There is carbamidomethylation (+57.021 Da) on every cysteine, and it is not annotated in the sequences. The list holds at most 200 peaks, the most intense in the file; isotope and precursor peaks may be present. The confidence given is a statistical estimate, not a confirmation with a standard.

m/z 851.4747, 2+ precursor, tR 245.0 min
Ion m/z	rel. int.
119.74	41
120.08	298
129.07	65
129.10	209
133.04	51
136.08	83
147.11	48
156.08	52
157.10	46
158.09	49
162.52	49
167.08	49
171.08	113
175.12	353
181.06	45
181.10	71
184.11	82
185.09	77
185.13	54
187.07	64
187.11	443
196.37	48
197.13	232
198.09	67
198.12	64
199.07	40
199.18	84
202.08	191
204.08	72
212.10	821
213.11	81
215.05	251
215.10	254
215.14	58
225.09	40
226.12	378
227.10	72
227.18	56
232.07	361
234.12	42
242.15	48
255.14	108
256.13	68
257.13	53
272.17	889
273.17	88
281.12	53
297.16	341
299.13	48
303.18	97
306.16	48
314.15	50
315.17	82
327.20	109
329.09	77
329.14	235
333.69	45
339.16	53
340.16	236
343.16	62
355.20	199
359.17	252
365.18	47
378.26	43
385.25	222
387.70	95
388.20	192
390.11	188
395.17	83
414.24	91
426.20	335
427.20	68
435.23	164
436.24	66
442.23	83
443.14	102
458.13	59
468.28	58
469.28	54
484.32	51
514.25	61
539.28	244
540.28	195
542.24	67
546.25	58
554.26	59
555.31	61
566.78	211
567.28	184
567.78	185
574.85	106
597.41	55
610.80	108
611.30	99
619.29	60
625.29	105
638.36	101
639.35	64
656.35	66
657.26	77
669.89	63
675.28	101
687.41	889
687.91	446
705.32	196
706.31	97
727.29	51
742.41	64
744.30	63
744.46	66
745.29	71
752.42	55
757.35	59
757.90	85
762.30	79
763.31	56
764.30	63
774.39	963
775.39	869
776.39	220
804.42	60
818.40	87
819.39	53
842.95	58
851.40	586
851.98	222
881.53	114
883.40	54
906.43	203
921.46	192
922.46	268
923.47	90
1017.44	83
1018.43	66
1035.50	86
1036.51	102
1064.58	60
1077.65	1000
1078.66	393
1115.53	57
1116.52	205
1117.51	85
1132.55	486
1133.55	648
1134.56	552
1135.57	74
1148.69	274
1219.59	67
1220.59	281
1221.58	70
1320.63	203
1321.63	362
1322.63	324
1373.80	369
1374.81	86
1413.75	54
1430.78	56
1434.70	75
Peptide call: DVNPQAPVHFLVIPR, probability 0.99
Formula: C79H124N22O20; Calculated monoisotopic mass: 1700.9362 Da; Intensity explained: 32%; Precursor neutral mass: 1700.935 Da; Residues the ladder does not order: D1-V2, P7-V8, H9-F10
Ion assignments: {"1077.65": "y9", "272.17": "y2", "687.41": "y12^2+", "687.91": "y12^2+ 13C", "187.11": "a2", "1078.66": "y9 13C", "1373.80": "y12", "175.12": "y1", "297.16": "internal PQA", "426.20": "b4", "120.08": "immonium F", "1148.69": "y10", "215.10": "b2", "340.16": "internal NPQ", "329.14": "b3", "385.25": "y3", "705.32": "b7-NH3", "881.53": "y7", "255.14": "y2-NH3", "574.85": "y10^2+", "625.29": "b6", "273.17": "y2 13C", "1374.81": "y12 13C", "427.20": "b4 13C", "554.26": "b5", "842.95": "precursor-NH3^2+", "1430.78": "b13", "597.41": "y5", "1413.75": "b13-NH3", "484.32": "y4", "158.09": "y1-NH3"}

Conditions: Derived from Trichoplax sp. H2. Sample details: material: whole animals. The proteins had been digested by trypsin. Spectra from Q Exactive, fragmentation method HCD.